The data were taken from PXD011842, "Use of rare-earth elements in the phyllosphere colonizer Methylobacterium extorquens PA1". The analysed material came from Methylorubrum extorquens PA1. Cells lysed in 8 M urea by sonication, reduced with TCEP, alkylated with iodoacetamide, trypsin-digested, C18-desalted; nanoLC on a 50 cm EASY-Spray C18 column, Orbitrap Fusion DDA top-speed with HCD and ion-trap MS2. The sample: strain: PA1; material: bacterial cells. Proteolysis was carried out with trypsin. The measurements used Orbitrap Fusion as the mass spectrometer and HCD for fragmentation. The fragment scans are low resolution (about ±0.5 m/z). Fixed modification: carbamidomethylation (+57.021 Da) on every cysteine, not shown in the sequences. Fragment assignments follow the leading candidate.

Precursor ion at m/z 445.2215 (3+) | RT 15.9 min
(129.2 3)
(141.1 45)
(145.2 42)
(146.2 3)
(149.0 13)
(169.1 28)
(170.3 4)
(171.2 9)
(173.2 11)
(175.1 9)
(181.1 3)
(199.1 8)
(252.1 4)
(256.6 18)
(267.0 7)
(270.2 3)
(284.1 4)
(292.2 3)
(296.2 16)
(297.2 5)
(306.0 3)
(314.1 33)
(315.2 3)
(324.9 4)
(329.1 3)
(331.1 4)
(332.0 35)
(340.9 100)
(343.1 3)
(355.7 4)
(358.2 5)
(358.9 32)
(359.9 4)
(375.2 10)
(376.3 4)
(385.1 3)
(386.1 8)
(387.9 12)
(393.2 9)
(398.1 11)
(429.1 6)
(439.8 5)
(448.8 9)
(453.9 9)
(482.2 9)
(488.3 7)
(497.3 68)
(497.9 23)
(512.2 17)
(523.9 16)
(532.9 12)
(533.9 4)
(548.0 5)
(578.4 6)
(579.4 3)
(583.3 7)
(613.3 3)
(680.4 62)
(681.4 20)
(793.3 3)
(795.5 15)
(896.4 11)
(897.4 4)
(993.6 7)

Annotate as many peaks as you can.
- 175.1: y1+ +R
- 375.2: y3+ +AE
- 512.2: y4+ +H
- 256.6: y4++
- 583.3: y5+ +A
- 292.2: y5++
- 680.4: y6+ +P
- 340.9: y6++
- 795.5: y7+ +D
- 398.1: y7++
- 896.4: y8+ +T
- 448.8: y8++
- 993.6: y9+ +P
- 497.3: y9++
- 532.9: y10++ +A
- 173.2: b2+ +TA
- 171.2: b4++ +PA
- 358.2: y3-NH3+
- 523.9: y10-H2O++
- 252.1: b3-H2O+
- 145.2: a2+
- 332.0: y9+++ or y6-H2O++
- 681.4: y6+ isotope
- 897.4: y8+ isotope

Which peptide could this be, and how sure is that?
TAPAPTDPAHAER [almost certain]

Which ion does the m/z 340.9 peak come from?
The signal at m/z 340.9 is annotated y6++: the last 6 residues (PAHAER), charge 2+.

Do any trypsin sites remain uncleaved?
No missed cleavages.

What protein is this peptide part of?
Glycerate kinase (KEC54_15440, A0AAX3WA75), residues 2 to 14 (other genes whose proteins hold it: 2).

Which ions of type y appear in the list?
y1, y3, y4, y5, y6, y7, y8, y9 and y10.